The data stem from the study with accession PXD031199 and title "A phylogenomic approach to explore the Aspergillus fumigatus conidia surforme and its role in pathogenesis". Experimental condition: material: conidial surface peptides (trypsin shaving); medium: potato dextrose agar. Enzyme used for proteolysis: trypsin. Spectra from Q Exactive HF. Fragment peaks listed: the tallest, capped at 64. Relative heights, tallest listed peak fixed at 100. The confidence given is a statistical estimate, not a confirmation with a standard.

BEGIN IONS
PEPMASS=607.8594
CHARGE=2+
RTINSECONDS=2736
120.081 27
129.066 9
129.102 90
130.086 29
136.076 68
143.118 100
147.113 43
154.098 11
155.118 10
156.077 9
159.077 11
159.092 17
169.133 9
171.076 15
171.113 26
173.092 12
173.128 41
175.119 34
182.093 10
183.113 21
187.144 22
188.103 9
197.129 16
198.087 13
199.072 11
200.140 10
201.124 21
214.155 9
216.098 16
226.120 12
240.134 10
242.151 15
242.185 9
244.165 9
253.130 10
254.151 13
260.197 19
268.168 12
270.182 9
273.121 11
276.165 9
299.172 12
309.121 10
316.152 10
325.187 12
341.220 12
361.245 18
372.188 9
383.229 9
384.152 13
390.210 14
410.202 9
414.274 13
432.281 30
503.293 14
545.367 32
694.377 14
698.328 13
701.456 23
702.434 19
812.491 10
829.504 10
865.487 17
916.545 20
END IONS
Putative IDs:
1. GIQSQGVIATIK (near certain, 99%)
Modified residues: none | Backbone bonds with an ion: 8 of 11 | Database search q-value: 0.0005 | Source protein: Probable beta-glucosidase F (bglF, Q4WMU3) | Position in protein: 194-205
Fragment assignments: 129.102 -> y1-H2O, 130.086 -> y1-NH3, 143.118 -> a2, 147.113 -> y1, 171.113 -> b2, 242.185 -> y2-H2O, 260.197 -> y2, 270.182 -> int GVI, 273.121 -> int SQG, 299.172 -> b3, 341.220 -> int GVIA, 361.245 -> y3, 372.188 -> int SQGV, 414.274 -> y4-H2O, 432.281 -> y4, 545.367 -> y5, 701.456 -> y7, 812.491 -> y8-NH3, 916.545 -> y9
Further peaks fit a co-eluting peptide: LSDLTGDQEYAKLSQR [z=3] - 175.119 -> y1, 201.124 -> b2, 316.152 -> b3, 390.210 -> y3, 503.293 -> y4, 865.487 -> y7